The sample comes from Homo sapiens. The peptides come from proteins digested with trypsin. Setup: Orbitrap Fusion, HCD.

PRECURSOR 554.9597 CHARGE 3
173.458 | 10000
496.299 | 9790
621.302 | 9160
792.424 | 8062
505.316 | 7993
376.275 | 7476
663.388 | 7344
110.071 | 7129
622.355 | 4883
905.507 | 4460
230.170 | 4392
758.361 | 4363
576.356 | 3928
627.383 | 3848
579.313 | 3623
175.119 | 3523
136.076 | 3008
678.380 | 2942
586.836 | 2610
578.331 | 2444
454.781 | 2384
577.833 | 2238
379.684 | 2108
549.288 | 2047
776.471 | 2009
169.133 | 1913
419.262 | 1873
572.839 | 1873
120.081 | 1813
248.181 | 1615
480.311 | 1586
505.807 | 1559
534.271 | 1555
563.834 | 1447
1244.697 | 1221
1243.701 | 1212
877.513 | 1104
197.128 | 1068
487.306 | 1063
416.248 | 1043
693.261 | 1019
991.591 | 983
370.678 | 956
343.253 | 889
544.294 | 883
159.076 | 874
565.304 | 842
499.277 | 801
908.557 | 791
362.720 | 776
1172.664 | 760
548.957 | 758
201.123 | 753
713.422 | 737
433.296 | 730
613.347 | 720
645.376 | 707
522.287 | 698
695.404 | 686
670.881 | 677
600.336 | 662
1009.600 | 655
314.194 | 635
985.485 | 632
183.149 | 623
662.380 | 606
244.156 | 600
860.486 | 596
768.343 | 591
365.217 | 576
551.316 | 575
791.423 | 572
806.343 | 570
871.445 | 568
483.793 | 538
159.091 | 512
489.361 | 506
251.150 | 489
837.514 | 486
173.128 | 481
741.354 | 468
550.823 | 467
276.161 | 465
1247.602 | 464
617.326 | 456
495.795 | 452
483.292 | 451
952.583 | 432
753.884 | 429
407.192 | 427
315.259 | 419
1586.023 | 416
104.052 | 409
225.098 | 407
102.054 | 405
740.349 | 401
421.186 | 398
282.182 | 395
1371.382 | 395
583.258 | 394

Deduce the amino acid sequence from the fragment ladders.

The precursor m/z of 554.9597 at charge 3+ translates to a neutral mass of 1661.857 Da.

In the y series, reading runs from the C-terminus and begins at water plus a proton (19.018):
y1 175.119: +156.101 = R
y3 421.186: +246.067 = a mass that would fit D + M
y4 534.271: +113.085 = L/I
y5 621.302: +87.031 = S
y6 758.361: +137.059 = H
y7 871.445: +113.084 = L/I
y8 985.485: +114.040 = N
Subtract the last y ion from the whole peptide (MH+): 677.38 = a gap that this step does not resolve

b ladder from the N-terminus, baseline proton = 1.007:
b1 416.248: +415.241 = W with the terminal +229.16
b2 579.313: +163.065 = Y
b3 678.380: +99.067 = V
b4 792.424: +114.044 = N
b5 905.507: +113.083 = L/I

Reading, N- to C-terminus: (tmt)-WYVNLHSL[gap 246.067]R (unresolved stretches are given as masses). Mass does not tell L from I, so L stands for either.

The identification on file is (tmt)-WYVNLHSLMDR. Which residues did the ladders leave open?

246.067: MD, 246.067 by calculation
The peptide's calculated mass is 1661.855 Da.

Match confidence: 0.99
Labelled peaks: 621.30 = y5; 792.42 = b4; 110.07 = imm(H); 905.51 = b5; 230.17 = intact tag; 758.36 = y6; 579.31 = b2; 175.12 = y1; 136.08 = imm(Y); 678.38 = b3; 379.68 = y6^2; 549.29 = prec-17^3; 534.27 = y4; 877.51 = a5; 416.25 = b1; 370.68 = y6-18^2; 565.30 = b7^2; 548.96 = prec-18^3; 985.49 = y8; 551.32 = a2; 871.45 = y7; 159.09 = imm(W); 104.05 = imm(M); 740.35 = y6-18; 421.19 = y3
Likely also present: (tmt)-IHFPLATYAPVISAEK(tmt), charge 4, m/z 554.58; its peaks: 376.28 = y1; 480.31 = b2; 505.32 = y2; 576.36 = y3; 627.38 = b3; 663.39 = y4; 776.47 = y5; 837.51 = b5; 908.56 = b6; 1009.60 = b7; 1172.66 = b8; 1243.70 = b9